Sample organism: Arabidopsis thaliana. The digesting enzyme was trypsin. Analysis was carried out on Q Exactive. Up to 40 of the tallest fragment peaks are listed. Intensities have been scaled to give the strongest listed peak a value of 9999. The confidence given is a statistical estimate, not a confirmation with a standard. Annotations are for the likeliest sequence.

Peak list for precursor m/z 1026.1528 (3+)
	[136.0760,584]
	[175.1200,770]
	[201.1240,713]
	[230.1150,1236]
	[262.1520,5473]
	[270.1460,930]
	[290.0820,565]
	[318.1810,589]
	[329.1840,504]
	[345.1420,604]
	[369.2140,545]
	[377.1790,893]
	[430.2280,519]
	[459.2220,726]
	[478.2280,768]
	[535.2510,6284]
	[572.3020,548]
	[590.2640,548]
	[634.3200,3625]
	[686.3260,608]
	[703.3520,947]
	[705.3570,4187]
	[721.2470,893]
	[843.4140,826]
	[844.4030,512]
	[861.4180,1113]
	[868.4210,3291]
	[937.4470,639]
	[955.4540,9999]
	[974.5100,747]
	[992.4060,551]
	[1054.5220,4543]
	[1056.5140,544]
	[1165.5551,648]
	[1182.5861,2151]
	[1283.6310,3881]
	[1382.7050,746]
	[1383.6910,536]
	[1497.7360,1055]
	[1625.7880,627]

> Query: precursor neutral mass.
The m/z less the proton mass (1.00728), all multiplied by 3, is 3075.437 Da.

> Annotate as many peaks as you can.
136.0760 is imm. Y | 175.1200 is y1 | 201.1240 is b2 | 230.1150 is TQ internal | 262.1520 is y2 | 270.1460 is b3-H2O | 290.0820 is C(cam)E internal | 329.1840 is VTQ internal | 345.1420 is TGAD internal | 369.2140 is b4-H2O | 377.1790 is y3 | 478.2280 is y4 | 535.2510 is y5 | 572.3020 is b6 | 634.3200 is y6 | 686.3260 is b7-NH3 | 703.3520 is b7 | 705.3570 is y7 | 843.4140 is b9-H2O | 861.4180 is b9 | 868.4210 is y8 | 937.4470 is y9-H2O | 955.4540 is y9 | 974.5100 is b10 | 1054.5220 is y10 | 1165.5551 is y11-NH3 | 1182.5861 is y11 | 1283.6310 is y12 | 1382.7050 is y13 | 1497.7360 is y14 | 1625.7880 is y16

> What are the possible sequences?
ISSVNAMSALC(cam)ESTGADVTQVSYAVGTDSR (high)

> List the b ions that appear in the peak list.
b2, b6, b7, b9 and b10.

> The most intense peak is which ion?
What appears at m/z 955.4540 is y9, namely the last 9 residues (SYAVGTDSR), charge 1+.